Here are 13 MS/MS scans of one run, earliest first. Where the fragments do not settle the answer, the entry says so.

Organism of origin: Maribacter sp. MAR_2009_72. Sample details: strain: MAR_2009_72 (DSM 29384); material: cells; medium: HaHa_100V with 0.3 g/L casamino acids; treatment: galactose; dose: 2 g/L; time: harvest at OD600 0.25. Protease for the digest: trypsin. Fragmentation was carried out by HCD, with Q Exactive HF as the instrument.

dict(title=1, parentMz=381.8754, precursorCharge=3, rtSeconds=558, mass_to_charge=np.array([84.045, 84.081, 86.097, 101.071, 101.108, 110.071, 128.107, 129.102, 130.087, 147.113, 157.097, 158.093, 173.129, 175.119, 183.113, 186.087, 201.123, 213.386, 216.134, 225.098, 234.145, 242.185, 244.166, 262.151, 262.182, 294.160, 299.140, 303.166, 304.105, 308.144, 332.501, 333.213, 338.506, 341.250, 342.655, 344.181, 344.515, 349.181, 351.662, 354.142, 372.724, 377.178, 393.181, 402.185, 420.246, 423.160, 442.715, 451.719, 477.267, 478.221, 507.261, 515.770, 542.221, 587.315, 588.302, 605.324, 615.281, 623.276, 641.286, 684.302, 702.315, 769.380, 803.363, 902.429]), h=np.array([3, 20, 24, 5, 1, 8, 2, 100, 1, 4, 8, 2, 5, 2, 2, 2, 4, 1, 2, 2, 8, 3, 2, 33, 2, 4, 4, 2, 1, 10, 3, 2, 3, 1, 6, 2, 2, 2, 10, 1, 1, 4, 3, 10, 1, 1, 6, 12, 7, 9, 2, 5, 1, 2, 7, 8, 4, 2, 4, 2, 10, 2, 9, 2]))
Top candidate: LKVTSHTDSR (prob. 99%)
Fragment annotation: y1 at 175.119; y2 at 262.151; y3 at 377.178; y4 at 478.221; y5 at 615.281; y5^2 at 308.144; y6 at 702.315; y6^2 at 351.662; y7 at 803.363; y7^2 at 402.185; y8 at 902.429; y8^2 at 451.719; y9^2 at 515.770; y9^3 at 344.181; b2 at 242.185; b3 at 341.250; y1-17 at 158.093; y5-18^2 at 299.140; y6-18 at 684.302; y6-18^2 at 342.655; y7-18^2 at 393.181; y8-18^2 at 442.715; y9-17^2 at 507.261; int. VT-28 at 173.129; int. VT-18 at 183.113; int. VT at 201.123; int. SH at 225.098; int. HTD at 354.142; K-17 immonium at 84.081; L/I immonium at 86.097; K immonium at 101.108; H immonium at 110.071

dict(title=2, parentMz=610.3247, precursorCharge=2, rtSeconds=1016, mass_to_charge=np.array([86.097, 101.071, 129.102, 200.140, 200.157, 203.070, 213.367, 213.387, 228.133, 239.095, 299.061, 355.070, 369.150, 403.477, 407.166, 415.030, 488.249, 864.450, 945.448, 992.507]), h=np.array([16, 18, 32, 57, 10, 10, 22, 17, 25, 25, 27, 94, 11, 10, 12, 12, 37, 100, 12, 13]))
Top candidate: NIQPYKTEAR (prob. 60%)
Fragment annotation: y7 at 864.450; y8 at 992.507; b2 at 228.133; y8-17^2 at 488.249; a2 at 200.140; L/I immonium at 86.097; Q immonium at 101.071

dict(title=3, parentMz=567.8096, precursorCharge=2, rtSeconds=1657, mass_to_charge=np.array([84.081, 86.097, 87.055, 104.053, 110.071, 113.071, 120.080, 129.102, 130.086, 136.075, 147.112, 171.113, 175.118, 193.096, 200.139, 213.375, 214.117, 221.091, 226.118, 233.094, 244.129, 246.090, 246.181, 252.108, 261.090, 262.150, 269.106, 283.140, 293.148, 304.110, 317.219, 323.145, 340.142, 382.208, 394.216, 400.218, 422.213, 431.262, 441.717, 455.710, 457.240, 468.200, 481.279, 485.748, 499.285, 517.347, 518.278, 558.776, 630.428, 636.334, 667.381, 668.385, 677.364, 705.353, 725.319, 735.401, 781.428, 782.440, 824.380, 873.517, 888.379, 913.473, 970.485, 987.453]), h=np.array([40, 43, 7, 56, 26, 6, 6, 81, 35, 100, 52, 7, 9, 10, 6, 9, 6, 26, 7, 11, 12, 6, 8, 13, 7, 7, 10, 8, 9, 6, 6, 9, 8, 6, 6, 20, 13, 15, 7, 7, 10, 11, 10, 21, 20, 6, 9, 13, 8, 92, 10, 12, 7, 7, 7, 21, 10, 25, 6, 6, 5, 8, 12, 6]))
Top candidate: VGDKVPSFSAK (prob. 90%)
Fragment annotation: y1 at 147.112; y6 at 636.334; y7 at 735.401; y10^2 at 518.278; b4 at 400.218; b5 at 499.285; y1-17 at 130.086; y2-18 at 200.139; b4-18 at 382.208; b5-18 at 481.279; b10-18^2 at 485.748; a2 at 129.102; a3 at 244.129; K-17 immonium at 84.081; F immonium at 120.080

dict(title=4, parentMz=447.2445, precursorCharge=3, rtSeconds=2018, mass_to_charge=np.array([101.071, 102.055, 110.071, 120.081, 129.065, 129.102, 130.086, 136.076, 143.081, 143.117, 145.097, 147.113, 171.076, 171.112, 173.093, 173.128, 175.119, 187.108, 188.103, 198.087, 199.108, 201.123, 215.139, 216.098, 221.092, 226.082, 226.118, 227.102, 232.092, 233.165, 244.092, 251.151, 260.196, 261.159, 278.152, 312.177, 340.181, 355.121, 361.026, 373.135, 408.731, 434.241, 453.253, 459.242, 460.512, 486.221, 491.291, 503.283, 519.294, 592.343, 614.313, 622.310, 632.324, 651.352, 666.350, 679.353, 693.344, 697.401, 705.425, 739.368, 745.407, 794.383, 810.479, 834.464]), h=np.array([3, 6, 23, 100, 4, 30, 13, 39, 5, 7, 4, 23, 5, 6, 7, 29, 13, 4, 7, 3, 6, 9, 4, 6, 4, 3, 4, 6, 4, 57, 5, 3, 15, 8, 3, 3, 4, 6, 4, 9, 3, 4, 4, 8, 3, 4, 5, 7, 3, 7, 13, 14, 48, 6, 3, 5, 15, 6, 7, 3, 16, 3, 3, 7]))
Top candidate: YGITAELTSTKR (prob. 90%)
Fragment annotation: y1 at 175.119; y4 at 491.291; y5 at 592.343; y6 at 705.425; y7 at 834.464; y8^2 at 453.253; b2 at 221.092; y7-18^2 at 408.731; E immonium at 102.055; Y immonium at 136.076

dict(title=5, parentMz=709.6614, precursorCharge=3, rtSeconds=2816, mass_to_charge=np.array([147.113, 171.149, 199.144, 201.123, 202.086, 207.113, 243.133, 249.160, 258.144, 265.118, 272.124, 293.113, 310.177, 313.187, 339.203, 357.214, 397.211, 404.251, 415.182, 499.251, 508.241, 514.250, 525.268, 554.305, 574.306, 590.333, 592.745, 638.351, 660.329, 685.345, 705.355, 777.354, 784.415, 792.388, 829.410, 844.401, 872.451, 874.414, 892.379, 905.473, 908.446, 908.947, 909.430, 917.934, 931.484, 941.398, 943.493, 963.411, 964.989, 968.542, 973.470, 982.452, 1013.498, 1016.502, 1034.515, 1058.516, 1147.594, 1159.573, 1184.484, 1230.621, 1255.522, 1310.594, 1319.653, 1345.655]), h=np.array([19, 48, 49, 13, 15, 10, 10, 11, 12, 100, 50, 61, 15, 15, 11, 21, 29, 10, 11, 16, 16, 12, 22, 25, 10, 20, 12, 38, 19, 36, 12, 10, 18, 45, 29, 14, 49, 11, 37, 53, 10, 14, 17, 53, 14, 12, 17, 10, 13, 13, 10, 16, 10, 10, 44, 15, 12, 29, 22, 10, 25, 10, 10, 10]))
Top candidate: YEFSREEQDAYAIQSYK (prob. 99%)
Fragment annotation: y1 at 147.113; y2 at 310.177; y3 at 397.211; y4 at 525.268; y5 at 638.351; y7 at 872.451; y8 at 943.493; y9 at 1058.516; y14^2 at 844.401; y15^2 at 917.934; y16^2 at 982.452; b2 at 293.113; b7 at 941.398; b9 at 1184.484; b9^2 at 592.745; b10 at 1255.522; y4-17 at 508.241; a2 at 265.118; int. AIQ at 313.187
Further peaks fit a co-eluting peptide: VVISAPSKDAPMFVMGVNHK/3 at m/z 709.71, with b2 at 199.144; y5 at 554.305; y6 at 685.345; y7 at 784.415; y8 at 931.484; b10 at 968.542; y10 at 1159.573

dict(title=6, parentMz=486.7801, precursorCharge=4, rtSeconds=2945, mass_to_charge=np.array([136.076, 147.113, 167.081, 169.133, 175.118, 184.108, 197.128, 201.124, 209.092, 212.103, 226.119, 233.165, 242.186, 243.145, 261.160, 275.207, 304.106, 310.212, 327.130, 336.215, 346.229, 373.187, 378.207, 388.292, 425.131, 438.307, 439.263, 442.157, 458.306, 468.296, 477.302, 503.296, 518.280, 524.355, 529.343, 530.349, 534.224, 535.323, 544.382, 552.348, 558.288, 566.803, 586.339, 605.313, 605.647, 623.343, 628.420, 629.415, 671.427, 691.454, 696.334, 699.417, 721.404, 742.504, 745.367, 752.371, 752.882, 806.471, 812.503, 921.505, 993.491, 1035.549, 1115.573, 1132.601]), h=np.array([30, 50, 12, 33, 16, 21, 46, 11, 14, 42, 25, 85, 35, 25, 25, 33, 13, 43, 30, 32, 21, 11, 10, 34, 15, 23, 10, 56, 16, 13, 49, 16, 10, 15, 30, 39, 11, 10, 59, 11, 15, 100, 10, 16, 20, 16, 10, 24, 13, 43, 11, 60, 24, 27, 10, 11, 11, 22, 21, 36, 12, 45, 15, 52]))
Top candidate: IFNKPVLPNDDFGVLKK (prob. 99%)
Fragment annotation: y1 at 147.113; y2 at 275.207; y3 at 388.292; y5 at 544.382; y6 at 691.454; y6^2 at 346.229; y7 at 806.471; y8 at 921.505; y9 at 1035.549; y9^2 at 518.280; y10 at 1132.601; y10^2 at 566.803; y10^3 at 378.207; y11^2 at 623.343; y13^2 at 721.404; b2 at 261.160; b4 at 503.296; b6 at 699.417; b7 at 812.503; y10-17 at 1115.573; y10-17^2 at 558.288; a2 at 233.165; a6 at 671.427; int. PV-28 at 169.133; int. PN-28 at 184.108; int. PV at 197.128; int. PN at 212.103; int. LK at 242.186; int. NK at 243.145; int. PVL at 310.212; int. PND at 327.130; int. KPVL at 438.307; int. NKPV at 439.263; int. PNDD at 442.157

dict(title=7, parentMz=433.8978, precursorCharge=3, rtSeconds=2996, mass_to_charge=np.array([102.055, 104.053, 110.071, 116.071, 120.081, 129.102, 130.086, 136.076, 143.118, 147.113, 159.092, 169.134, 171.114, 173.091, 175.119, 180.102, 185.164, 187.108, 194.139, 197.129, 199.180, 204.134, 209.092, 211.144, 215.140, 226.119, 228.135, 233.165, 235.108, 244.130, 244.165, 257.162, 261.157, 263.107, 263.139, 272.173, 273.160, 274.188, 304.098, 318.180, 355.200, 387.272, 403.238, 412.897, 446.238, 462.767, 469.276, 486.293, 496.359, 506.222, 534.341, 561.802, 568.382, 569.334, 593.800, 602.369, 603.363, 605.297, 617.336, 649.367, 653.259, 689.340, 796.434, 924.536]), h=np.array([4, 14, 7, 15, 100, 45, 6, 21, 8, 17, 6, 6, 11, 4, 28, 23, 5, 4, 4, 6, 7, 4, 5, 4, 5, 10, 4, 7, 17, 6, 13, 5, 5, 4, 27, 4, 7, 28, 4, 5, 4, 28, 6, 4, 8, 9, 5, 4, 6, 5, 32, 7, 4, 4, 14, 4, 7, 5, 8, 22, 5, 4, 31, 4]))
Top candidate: LM(ox)DKFDFIVR (prob. 99%)
Fragment annotation: y1 at 175.119; y2 at 274.188; y3 at 387.272; y3^2 at 194.139; y4 at 534.341; y5 at 649.367; y6 at 796.434; y7 at 924.536; y7^2 at 462.767; y9^2 at 593.800; y2-17 at 257.162; y9-64^2 at 561.802; b2-64 at 197.129; int. DK at 244.130; int. DKFD at 506.222; M immonium at 104.053; F immonium at 120.081

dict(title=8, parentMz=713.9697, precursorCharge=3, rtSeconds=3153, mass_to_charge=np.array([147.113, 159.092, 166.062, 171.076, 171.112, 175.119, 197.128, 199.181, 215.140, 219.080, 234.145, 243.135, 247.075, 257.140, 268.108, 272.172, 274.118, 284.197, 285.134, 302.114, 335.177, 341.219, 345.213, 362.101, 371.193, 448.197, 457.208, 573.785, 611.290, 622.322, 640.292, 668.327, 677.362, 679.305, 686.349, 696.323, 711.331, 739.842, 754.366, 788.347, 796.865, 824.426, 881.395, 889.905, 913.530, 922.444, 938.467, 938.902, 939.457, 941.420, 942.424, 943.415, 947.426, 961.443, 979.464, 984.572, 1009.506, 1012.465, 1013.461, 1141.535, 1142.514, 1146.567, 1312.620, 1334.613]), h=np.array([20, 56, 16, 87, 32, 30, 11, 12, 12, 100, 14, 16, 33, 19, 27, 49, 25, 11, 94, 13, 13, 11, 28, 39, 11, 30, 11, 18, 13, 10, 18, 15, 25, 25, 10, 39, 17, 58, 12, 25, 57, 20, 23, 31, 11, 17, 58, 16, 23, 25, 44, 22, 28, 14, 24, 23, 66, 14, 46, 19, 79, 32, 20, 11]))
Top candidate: DMDWNGSGMHANFSNSTLR (prob. 99%)
Fragment annotation: y1 at 175.119; y6 at 677.362; y7 at 824.426; y8 at 938.467; y9 at 1009.506; y10 at 1146.567; y10^2 at 573.785; y12 at 1334.613; y13^2 at 711.331; y14^2 at 739.842; y15^2 at 796.865; y16^2 at 889.905; y17^2 at 947.426; b2 at 247.075; b3 at 362.101; y15-17^2 at 788.347; y16-17^2 at 881.395; y17-17^2 at 938.902; a2 at 219.080; int. TL-18 at 197.128; int. TL at 215.140; int. DW-28 at 274.118; int. DW at 302.114; W immonium at 159.092

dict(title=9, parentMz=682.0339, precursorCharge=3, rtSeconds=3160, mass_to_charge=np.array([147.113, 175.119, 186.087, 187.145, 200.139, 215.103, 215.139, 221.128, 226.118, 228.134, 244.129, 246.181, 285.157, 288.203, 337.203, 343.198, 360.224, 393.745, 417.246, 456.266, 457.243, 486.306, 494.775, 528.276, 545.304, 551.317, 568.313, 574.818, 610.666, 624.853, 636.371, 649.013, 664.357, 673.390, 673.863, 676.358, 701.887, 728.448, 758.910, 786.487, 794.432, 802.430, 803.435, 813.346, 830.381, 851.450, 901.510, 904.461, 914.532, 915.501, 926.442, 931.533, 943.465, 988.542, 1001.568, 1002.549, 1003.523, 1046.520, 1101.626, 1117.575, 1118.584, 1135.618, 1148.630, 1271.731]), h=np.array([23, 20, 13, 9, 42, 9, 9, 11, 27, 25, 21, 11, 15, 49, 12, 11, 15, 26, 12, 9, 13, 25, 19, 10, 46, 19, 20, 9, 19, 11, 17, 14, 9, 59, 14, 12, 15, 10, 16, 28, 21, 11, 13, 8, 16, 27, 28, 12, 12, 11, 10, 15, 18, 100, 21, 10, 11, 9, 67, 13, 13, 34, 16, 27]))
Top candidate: VDKNANMGLISDIKQELR (prob. 50%) or VDKNANMGIISDIKQELR (prob. 50%)
Fragment annotation (first sequence): y1 at 175.119; y2 at 288.203; y3 at 417.246; y4 at 545.304; y5^2 at 337.203; y6 at 786.487; y6^2 at 393.745; y7 at 901.510; y8 at 988.542; y8^2 at 494.775; y9 at 1101.626; y9^2 at 551.317; y11 at 1271.731; y11^2 at 636.371; y12^2 at 701.887; y13^2 at 758.910; y14^2 at 794.432; y15^2 at 851.450; y16^2 at 915.501; y16^3 at 610.666; y17^3 at 649.013; b2 at 215.103; b3 at 343.198; b4 at 457.243; b5 at 528.276; b8 at 830.381; b9 at 943.465; b9-17 at 926.442; precursor-17^3 at 676.358; int. NA at 186.087; int. DK at 244.129

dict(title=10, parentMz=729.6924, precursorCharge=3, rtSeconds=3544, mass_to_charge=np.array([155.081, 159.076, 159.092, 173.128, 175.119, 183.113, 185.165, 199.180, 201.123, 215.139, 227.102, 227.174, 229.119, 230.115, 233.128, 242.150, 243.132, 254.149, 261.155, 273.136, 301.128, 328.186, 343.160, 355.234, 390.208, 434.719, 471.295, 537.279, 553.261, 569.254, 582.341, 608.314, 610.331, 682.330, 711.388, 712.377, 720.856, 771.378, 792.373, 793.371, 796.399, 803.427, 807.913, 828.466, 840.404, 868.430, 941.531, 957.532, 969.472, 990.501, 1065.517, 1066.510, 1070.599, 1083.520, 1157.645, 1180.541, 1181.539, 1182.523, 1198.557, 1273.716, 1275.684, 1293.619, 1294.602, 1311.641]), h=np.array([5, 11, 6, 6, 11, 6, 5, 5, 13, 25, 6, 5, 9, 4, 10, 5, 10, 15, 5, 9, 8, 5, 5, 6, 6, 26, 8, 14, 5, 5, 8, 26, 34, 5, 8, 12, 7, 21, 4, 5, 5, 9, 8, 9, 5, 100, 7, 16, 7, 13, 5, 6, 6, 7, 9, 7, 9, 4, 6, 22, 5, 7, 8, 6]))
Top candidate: GTLSTESTVLDNTPYAFNTR (prob. 99%)
Fragment annotation: y1 at 175.119; y3 at 390.208; y4 at 537.279; y5 at 608.314; y6 at 771.378; y7 at 868.430; y7^2 at 434.719; y8 at 969.472; y9 at 1083.520; y10 at 1198.557; y11 at 1311.641; y19^2 at 1065.517; b2 at 159.076; y10-18 at 1180.541; y11-18 at 1293.619; y11-17 at 1294.602; b3-18 at 254.149; int. LS-28 at 173.128; int. LS-18 at 183.113; int. LS at 201.123; int. TL at 215.139; int. LD at 229.119; int. VLD at 328.186; int. LDN at 343.160; y10-18 isotope at 1181.539

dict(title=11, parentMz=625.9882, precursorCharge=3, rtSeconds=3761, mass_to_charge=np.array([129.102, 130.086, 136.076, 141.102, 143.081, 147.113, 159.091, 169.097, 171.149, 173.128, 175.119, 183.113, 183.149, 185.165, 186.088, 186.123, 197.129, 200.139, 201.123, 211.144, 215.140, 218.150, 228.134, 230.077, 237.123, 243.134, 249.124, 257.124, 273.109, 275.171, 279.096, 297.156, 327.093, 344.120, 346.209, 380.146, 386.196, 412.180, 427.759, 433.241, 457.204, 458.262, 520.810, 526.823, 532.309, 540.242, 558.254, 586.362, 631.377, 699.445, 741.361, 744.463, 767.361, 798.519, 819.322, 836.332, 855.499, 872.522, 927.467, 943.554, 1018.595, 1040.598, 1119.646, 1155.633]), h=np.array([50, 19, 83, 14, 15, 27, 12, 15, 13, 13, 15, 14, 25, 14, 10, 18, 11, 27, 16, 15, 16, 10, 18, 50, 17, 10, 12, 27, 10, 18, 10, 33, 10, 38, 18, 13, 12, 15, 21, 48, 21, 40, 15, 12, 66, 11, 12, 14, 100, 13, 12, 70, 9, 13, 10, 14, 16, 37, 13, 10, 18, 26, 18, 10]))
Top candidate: DNNLTYDPAQIVVSAGAK (prob. 99%)
Fragment annotation: y1 at 147.113; y2 at 218.150; y3 at 275.171; y4 at 346.209; y5 at 433.241; y6 at 532.309; y7 at 631.377; y8 at 744.463; y9 at 872.522; y10 at 943.554; y11^2 at 520.810; y12 at 1155.633; b2 at 230.077; b3 at 344.120; b4 at 457.204; b5 at 558.254; y1-18 at 129.102; y1-17 at 130.086; y2-18 at 200.139; y2-17 at 201.123; y9-17 at 855.499; y9-18^2 at 427.759; b3-17 at 327.093; b5-18 at 540.242; b7-17 at 819.322; int. PA-28 at 141.102; int. PA at 169.097; int. LT-18 at 197.129; int. LT at 215.140; int. NL at 228.134; int. YD at 279.096; int. PAQ at 297.156; int. TYD at 380.146; int. DPAQ at 412.180; Y immonium at 136.076

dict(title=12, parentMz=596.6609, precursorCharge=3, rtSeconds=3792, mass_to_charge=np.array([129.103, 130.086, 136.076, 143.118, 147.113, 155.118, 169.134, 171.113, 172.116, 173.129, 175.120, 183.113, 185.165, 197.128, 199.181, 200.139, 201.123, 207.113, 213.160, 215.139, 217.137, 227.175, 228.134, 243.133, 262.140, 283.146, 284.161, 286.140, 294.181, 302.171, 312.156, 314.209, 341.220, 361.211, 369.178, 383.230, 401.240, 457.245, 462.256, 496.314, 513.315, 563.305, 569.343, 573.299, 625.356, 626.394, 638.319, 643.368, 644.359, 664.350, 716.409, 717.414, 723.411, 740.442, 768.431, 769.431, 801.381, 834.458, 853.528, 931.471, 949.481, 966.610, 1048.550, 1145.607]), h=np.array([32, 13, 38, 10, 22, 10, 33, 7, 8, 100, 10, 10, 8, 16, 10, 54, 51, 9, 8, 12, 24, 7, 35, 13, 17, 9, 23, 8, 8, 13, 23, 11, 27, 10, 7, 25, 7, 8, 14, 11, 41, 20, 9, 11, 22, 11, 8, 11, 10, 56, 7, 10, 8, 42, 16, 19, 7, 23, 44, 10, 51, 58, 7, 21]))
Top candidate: SLTVLEPVDGLTTTVDK (prob. 99%)
Fragment annotation: y1 at 147.113; y2 at 262.140; y3 at 361.211; y4 at 462.256; y5 at 563.305; y6 at 664.350; y8 at 834.458; y9 at 949.481; y10 at 1048.550; y11 at 1145.607; y11^2 at 573.299; b2 at 201.123; b3 at 302.171; b4 at 401.240; b6 at 643.368; y1-18 at 129.103; y1-17 at 130.086; y9-18 at 931.471; b2-18 at 183.113; b3-18 at 284.161; b4-18 at 383.230; b5-18 at 496.314; b6-18 at 625.356; a2 at 173.129; int. GL-28 at 143.118; int. PV-28 at 169.134; int. GL at 171.113; int. VL-28 at 185.165; int. PV at 197.128; int. VL at 213.160; int. LT at 215.139; int. LE at 243.133; int. DGL at 286.140; int. PVD at 312.156; int. LTV at 314.209; int. PVDG at 369.178

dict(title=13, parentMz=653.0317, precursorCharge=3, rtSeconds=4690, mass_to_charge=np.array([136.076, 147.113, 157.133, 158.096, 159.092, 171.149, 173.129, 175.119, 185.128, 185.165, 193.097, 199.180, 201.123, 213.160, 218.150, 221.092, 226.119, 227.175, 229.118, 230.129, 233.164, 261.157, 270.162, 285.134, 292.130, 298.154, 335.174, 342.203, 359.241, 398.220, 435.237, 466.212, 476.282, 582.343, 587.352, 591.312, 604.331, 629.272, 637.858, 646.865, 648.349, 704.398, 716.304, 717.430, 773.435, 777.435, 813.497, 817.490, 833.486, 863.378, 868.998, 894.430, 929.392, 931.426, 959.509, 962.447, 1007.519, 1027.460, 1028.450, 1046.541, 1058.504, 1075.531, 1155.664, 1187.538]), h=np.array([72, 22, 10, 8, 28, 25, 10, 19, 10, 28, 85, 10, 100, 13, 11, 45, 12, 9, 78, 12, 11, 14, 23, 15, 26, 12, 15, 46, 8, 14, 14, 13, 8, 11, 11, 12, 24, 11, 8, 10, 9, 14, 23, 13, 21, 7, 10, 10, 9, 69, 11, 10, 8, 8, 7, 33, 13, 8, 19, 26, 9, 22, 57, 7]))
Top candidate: GYALLFHPDLLLGTDLAK (prob. 90%)
Fragment annotation: y1 at 147.113; y2 at 218.150; y6 at 604.331; y11 at 1155.664; y12^2 at 646.865; y15^2 at 833.486; y16^2 at 868.998; b2 at 221.092; b3 at 292.130; y2-17 at 201.123; y12-18^2 at 637.858; a2 at 193.097; int. DLL at 342.203; int. LFH at 398.220; Y immonium at 136.076